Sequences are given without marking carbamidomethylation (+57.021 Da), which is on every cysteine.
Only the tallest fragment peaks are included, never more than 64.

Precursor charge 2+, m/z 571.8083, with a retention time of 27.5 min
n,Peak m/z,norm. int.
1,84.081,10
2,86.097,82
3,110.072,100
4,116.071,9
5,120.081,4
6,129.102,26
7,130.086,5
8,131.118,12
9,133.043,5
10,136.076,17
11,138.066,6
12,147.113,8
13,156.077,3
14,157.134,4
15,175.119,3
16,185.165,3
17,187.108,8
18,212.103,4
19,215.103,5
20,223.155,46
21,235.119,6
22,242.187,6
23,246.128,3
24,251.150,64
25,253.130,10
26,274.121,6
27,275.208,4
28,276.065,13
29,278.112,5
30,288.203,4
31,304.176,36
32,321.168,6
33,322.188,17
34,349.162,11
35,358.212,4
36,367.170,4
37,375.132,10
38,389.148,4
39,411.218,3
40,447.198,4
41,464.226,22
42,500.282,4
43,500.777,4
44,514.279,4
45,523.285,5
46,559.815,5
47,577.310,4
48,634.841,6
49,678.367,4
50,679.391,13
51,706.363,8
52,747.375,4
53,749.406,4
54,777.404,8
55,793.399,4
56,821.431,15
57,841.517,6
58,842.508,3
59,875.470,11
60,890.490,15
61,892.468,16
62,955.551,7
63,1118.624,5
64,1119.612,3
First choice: HLAPFLPNHP (secure, 99%)
Modified residues: none
Theoretical neutral mass: 1141.6033 Da
Explained intensity: 66%
Bonds covered: 7 of 9
Species: Homo sapiens
Order not fixed by the main ion series: H1-L2, P4-F5
Interpreted peaks: imm L/I = 86.097, imm H = 110.072, y1 = 116.071, imm F = 120.081, internal-PN = 212.103, a2 = 223.155, y2-18 = 235.119, b2 = 251.150, y2 = 253.130, b3-18 = 304.176, b3 = 322.188, y3-18 = 349.162, internal-PFL = 358.212, y3 = 367.170, y7^2 = 411.218, y4-17 = 447.198, y4 = 464.226, b9^2 = 514.279, y5 = 577.310, b6 = 679.391, internal-PFLPNH = 706.363, y7 = 821.431, b8 = 890.490, y8 = 892.468

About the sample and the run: The biological material was derived from Homo sapiens. For these spectra the fragmentation method was HCD.